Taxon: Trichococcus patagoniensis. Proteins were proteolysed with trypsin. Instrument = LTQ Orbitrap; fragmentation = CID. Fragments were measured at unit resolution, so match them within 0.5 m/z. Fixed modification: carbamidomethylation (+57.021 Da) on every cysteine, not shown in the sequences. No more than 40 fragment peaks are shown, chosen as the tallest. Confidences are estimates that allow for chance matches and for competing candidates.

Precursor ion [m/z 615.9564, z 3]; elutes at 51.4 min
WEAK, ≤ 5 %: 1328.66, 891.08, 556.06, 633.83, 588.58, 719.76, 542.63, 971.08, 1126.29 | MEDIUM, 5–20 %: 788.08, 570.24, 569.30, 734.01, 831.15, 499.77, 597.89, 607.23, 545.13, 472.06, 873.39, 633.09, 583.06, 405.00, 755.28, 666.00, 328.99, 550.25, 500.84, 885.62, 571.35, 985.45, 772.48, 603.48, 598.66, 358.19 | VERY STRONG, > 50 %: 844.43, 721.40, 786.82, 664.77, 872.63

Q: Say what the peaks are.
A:
569.30,y5
755.28,y7
985.45,y9
542.63,y10²⁺
607.23,y11²⁺
1328.66,y12
664.77,y12²⁺
721.40,y13²⁺
786.82,y14²⁺
844.43,y15²⁺
872.63,y16²⁺
405.00,b4
633.09,b6

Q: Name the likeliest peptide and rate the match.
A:
  TGDMIDEVMVSVMHGPK: 99%

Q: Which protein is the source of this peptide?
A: tRNA modification GTPase MnmE (mnmE, A0A2T5IIH8), residues 64 to 80.

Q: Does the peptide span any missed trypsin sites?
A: No missed cleavages.

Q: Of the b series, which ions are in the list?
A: b4 and b6.

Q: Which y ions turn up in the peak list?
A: y5, y7, y9, y10, y11, y12, y13, y14, y15 and y16.